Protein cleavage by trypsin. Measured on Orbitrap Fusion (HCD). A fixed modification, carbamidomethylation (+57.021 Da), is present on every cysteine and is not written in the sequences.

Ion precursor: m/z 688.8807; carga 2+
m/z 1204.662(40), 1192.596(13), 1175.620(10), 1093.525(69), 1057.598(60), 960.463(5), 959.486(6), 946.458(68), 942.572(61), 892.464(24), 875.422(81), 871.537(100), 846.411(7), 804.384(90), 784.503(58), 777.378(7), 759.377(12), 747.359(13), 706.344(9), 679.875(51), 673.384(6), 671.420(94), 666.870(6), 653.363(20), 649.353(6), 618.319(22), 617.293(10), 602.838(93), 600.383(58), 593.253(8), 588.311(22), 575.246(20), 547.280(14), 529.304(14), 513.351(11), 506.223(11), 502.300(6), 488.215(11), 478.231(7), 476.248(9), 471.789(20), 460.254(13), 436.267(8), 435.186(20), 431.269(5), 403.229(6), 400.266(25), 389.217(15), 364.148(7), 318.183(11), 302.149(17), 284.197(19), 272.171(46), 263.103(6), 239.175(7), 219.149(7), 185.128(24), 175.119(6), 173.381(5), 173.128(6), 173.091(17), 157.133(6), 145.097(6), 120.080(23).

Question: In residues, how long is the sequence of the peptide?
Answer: Its length is 13 residues.

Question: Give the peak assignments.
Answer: 175.119 = y_1 +R | 272.171 = y_2 +P | 400.266 = y_3 +K | 513.351 = y_4 +L | 600.383 = y_5 +S | 671.420 = y_6 +A | 784.503 = y_7 +L | 871.537 = y_8 +S | 436.267 = y_8++ | 942.572 = y_9 +A | 471.789 = y_9++ | 1057.598 = y_10 +D | 529.304 = y_10++ | 1204.662 = y_11 +F | 602.838 = y_11++ | 653.363 = y_12++ +T | 173.091 = b_2 +AT | 435.186 = b_4 +FD | 506.223 = b_5 +A | 593.253 = b_6 +S | 706.344 = b_7 +L | 777.378 = b_8 +A | 302.149 = b_3-H2O | 488.215 = b_5-H2O | 575.246 = b_6-H2O | 959.486 = b_10-H2O | 145.097 = a_2 | 478.231 = a_5 | 679.875 = parent-H2O++ | 263.103 = internal FD | 364.148 = internal TFD | 120.080 = imm F

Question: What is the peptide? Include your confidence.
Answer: ATFDASLASLKPR, 99%
Looks chimeric with: IAVFAAGEAATEAR/2 at m/z 688.86, with 185.128 = b_2 | 284.197 = b_3 | 476.248 = y_4 | 502.300 = b_5 | 547.280 = y_5 | 618.319 = y_6 | 747.359 = y_7 | 804.384 = y_8 | 875.422 = y_9 | 946.458 = y_10 | 1093.525 = y_11 | 1192.596 = y_12